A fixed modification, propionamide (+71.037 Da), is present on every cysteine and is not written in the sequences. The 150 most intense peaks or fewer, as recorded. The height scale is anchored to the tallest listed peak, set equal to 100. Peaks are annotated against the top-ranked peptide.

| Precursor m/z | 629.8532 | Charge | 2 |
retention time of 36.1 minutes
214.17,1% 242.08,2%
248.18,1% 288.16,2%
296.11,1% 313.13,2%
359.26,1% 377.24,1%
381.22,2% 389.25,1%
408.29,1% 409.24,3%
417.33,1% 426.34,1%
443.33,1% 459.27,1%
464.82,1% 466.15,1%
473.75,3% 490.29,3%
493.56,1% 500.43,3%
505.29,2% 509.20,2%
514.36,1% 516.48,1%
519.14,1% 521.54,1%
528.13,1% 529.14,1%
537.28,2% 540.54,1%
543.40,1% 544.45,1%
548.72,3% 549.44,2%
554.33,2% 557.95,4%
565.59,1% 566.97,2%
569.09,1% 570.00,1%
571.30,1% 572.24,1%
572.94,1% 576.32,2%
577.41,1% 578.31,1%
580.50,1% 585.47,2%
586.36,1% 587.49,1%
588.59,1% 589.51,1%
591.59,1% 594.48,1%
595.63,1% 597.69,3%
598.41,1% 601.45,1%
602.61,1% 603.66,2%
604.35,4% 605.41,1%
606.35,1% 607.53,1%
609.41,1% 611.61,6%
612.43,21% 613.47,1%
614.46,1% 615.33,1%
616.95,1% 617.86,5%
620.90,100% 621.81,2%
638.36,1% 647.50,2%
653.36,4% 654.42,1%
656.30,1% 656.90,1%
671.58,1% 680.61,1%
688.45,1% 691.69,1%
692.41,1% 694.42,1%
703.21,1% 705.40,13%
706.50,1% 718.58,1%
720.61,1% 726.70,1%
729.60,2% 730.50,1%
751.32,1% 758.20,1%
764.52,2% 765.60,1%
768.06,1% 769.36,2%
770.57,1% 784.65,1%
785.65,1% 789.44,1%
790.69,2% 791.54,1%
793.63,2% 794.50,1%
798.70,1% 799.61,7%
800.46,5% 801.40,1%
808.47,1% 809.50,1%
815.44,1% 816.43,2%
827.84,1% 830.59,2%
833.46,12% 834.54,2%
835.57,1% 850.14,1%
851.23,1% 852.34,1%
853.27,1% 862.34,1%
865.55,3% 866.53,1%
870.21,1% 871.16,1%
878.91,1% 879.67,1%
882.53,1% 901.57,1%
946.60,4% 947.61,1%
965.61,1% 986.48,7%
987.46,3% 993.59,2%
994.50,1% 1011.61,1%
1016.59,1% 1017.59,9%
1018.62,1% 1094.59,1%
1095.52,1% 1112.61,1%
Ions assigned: 490.29 y4, 604.35 y5, 705.40 y6, 833.46 y7, 946.60 y8, 473.75 y8 2+, 1017.59 y9, 242.08 b2, 554.33 b5, 409.24 b4-NH3, 537.28 b5-NH3, 865.55 b8-NH3, 620.90 p-H2O 2+, 605.41 y5 13C, 706.50 y6 13C, 834.54 y7 13C, 866.53 b8-NH3 13C, 947.61 y8 13C, 1018.62 y9 13C
First choice: QLALQTNLETK
Confidence: 0.99
Modifications: none
Elemental formula: C54H95N15O19
Mass error: -0.8 ppm
Matched intensity: 46%
Bond coverage: 6 of 10
Observed mass: 1257.692 Da
Order taken from the database: Q1-L2, L8-K11

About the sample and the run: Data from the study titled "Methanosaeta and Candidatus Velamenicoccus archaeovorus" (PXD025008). Experimental condition: run type: fraction series; organism: Methanosaeta and Candidatus Velamenicoccus archaeovorus (enrichment culture); material: cells; medium: methanogenic medium with limonene as carbon source; extract: 10 000 S pellet (10kS cells); fraction: gel slice 02. The proteins underwent trypsin digestion. Mass spectrometer LTQ Orbitrap Velos, fragmentation CID. Expect fragment mass errors of up to 0.5 m/z.